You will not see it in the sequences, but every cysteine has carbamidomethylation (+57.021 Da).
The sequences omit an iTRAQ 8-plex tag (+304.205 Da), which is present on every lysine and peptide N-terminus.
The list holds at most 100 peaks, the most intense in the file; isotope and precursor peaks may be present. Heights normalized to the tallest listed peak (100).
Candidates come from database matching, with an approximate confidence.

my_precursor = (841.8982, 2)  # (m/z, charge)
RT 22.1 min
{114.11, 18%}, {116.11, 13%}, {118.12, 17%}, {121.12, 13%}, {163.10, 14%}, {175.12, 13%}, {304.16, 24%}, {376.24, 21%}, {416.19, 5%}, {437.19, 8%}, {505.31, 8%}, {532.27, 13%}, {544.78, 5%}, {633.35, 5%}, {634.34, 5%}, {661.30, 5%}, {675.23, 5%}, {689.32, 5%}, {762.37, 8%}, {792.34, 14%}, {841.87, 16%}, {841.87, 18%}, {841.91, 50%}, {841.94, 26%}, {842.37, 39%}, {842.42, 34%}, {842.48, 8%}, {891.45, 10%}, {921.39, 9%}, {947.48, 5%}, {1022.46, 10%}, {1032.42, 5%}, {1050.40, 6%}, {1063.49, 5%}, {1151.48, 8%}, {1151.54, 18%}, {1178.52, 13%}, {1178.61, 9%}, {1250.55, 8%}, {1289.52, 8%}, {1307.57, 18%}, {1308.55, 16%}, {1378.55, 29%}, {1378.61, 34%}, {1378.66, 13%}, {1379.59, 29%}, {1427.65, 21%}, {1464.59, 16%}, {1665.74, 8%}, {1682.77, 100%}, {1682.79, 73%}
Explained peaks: 175.12 -> y1, 304.16 -> y2, 532.27 -> y4, 661.30 -> y5, 792.34 -> y6, 921.39 -> y7, 1178.52 -> y9, 1307.57 -> y10, 376.24 -> b1, 633.35 -> b3, 891.45 -> b5, 1022.46 -> b6, 1151.54 -> b7, 1032.42 -> y8-H2O, 1289.52 -> y10-H2O, 1682.79 -> prec, 114.11 -> reporter ion, 116.11 -> reporter ion, 118.12 -> reporter ion, 121.12 -> reporter ion
Top hit: AEQEEMEVEER
Certainty: 0.99
Lower-ranked matches: -
Mods: only the fixed ones | Formula: C61[13C]7H111N18[15N]O28S | Calculated monoisotopic mass: 1681.7772 Da | Precursor error: +2.8 ppm | Share of listed intensity explained: 37% | Bond coverage: 9 of 10 | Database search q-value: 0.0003 | Protein match: PIPK domain-containing protein (PIP4K2B, A0ABI8AED8) | Species: Felis catus | Neutral mass: 1681.782 Da | Residues whose order the peaks leave open: V8-E9

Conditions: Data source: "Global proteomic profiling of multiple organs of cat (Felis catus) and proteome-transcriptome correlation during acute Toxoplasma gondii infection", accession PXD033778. Species: Felis catus. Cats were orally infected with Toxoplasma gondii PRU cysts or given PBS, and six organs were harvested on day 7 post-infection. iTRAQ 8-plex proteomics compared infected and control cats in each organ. Conditions of this sample: time: 7 days post-infection. Enzyme: trypsin. MS/MS acquired on TripleTOF 5600.